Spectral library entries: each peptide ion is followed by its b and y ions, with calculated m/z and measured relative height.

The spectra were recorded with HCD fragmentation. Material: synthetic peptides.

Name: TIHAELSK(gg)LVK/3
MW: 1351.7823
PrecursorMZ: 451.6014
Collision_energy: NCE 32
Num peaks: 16
147.113 100 y1
215.139 38 b2
246.181 52 y2
276.642 12 b5^2+
352.198 46 b3
359.265 29 y3
423.235 31 b4
552.278 77 b5
569.833 26 y9^2+
601.403 28 y4
665.362 35 b6
688.435 48 y5
752.394 16 b7
801.519 8 y6
930.562 8 y7
1001.599 15 y8

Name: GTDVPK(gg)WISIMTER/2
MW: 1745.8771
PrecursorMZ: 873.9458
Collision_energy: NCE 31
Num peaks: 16
175.119 3 y1
274.103 20 b3
373.172 5 b4
405.209 3 y3
536.250 6 y4
649.334 3 y5
687.864 100 y10^2+
712.362 2 b6
736.366 16 y6
737.398 12 y11^2+
849.450 14 y7
898.442 1 b7
1011.526 1 b8
1035.529 23 y8
1277.667 5 y9
1374.720 34 y10

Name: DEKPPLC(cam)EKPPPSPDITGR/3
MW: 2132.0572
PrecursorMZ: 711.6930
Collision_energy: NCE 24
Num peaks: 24
175.119 2 y1
245.077 3 b2
373.172 7 b3
421.722 2 y8^2+
446.272 4 y4
470.248 5 y9^2+
518.775 42 y10^2+
549.268 2 b9^2+
582.822 2 y11^2+
597.795 5 b10^2+
646.321 1 b11^2+
658.352 2 y6
680.361 2 b6
727.359 2 y13^2+
832.427 8 y15^2+
840.392 2 b7
842.437 5 y8
844.403 2 b15^2+
880.954 100 y16^2+
939.489 9 y9
945.001 2 y17^2+
969.435 5 b8
1036.542 14 y10
1097.530 16 b9

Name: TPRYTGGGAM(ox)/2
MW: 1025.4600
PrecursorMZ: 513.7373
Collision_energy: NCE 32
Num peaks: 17
166.053 100 y1
237.090 18 y2
294.112 3 y3
351.133 1 y4
355.209 4 b3
395.696 2 b8^2+
408.155 2 y5
431.214 4 b9^2+
463.213 2 y9^2+
518.272 2 b4
619.320 5 b5
676.341 6 b6
733.363 13 b7
790.384 44 b8
828.367 2 y8
861.421 58 b9
925.420 2 y9

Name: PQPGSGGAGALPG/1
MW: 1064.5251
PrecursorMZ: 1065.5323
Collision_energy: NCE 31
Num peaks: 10
173.092 5 y2
226.119 38 b2
380.193 8 b4
524.246 7 b6
581.268 7 b7
652.305 22 b8
709.326 8 b9
780.363 58 b10
840.421 100 y11
893.448 90 b11

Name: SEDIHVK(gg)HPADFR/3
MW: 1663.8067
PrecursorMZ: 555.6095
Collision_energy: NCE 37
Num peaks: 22
175.119 8 y1
217.082 17 b2
303.156 18 y5^2+
322.187 100 y2
332.109 27 b3
371.685 3 y6^2+
437.214 8 y3
492.754 3 y7^2+
508.251 17 y4
530.762 1 b8^2+
542.288 4 y8^2+
582.252 10 b5
605.304 52 y5
610.818 11 y9^2+
667.360 2 y10^2+
681.320 6 b6
724.873 3 y11^2+
742.363 15 y6
923.458 2 b7
984.501 11 y7
1060.517 1 b8
1083.569 7 y8

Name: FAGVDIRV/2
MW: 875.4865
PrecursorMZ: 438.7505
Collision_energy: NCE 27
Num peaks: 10
118.086 2 y1
219.113 27 b2
274.187 1 y2
276.134 10 b3
375.203 2 b4
387.271 33 y3
502.298 20 y4
601.367 5 y5
658.388 100 y6
729.425 38 y7

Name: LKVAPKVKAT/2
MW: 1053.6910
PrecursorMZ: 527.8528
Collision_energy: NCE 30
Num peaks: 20
120.066 13 y1
191.103 14 y2
242.186 73 b2
319.198 14 y3
322.211 7 y6^2+
341.255 35 b3
357.729 2 y7^2+
407.263 12 y8^2+
412.292 23 b4
418.266 5 y4
432.805 13 b8^2+
468.324 26 b9^2+
471.311 48 y9^2+
546.361 2 y5
643.414 66 y6
714.451 51 y7
736.508 7 b7
813.519 100 y8
864.603 13 b8
941.614 2 y9

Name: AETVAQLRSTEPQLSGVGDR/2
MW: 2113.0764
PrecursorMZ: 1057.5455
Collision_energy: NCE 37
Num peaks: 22
175.119 16 y1
201.087 6 b2
302.135 8 b3
347.167 2 y3
401.203 2 b4
472.240 2 b5
503.257 3 y5
590.289 3 y6
600.299 1 b6
703.373 2 y7
757.900 1 y14^2+
869.484 3 b8
928.485 21 y9
956.516 1 b9
957.506 8 y18^2+
1057.564 100 b10
1158.575 8 y11
1186.606 13 b11
1245.607 9 y12
1411.718 2 b13
1524.802 1 b14
1939.972 5 b19

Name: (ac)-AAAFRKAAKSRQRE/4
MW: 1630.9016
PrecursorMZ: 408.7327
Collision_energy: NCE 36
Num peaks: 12
148.060 3 y1
185.092 6 b2
338.180 2 y5^2+
402.228 2 y6^2+
410.578 2 y10^3+
432.220 3 y3
437.746 3 y7^2+
459.600 18 y11^3+
473.265 7 y8^2+
483.280 46 y12^3+
506.959 100 y13^3+
537.312 12 y9^2+

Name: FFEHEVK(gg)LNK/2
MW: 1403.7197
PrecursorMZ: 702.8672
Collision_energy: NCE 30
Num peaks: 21
147.113 42 y1
261.156 82 y2
295.144 65 b2
374.240 41 y3
424.187 13 b3
491.277 100 y7^2+
516.251 10 b7^2+
555.799 47 y8^2+
561.246 33 b4
572.793 9 b8^2+
616.378 48 y4
629.333 54 y9^2+
690.288 70 b5
715.446 59 y5
789.357 62 b6
844.489 69 y6
981.548 68 y7
1031.495 34 b7
1110.590 45 y8
1144.579 38 b8
1258.621 16 b9

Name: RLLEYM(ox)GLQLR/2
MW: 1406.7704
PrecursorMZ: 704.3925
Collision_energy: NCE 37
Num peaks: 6
175.119 100 y1
288.203 11 y2
512.319 56 b4
586.367 22 y5
675.382 22 b5
879.439 11 b7

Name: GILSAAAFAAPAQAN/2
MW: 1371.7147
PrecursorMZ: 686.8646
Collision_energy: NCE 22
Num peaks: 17
133.061 38 y1
171.113 4 b2
204.098 30 y2
284.197 8 b3
332.156 9 y3
500.246 100 y5
513.303 14 b6
571.283 52 y6
584.340 23 b7
642.321 27 y7
731.409 20 b8
789.389 35 y8
802.446 28 b9
860.426 10 y9
873.483 38 b10
1169.631 16 b13
1240.668 16 b14

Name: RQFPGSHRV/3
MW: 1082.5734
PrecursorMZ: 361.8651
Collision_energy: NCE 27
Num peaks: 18
206.127 11 y3^2+
216.621 1 b3^2+
249.643 10 y4^2+
265.148 2 b4^2+
274.187 5 y2
278.154 2 y5^2+
285.167 68 b2
326.680 24 y6^2+
400.214 2 y7^2+
411.246 22 y3
432.235 100 b3
483.754 1 b8^2+
498.278 33 y4
555.300 74 y5
586.310 15 b5
652.353 38 y6
673.342 4 b6
799.421 1 y7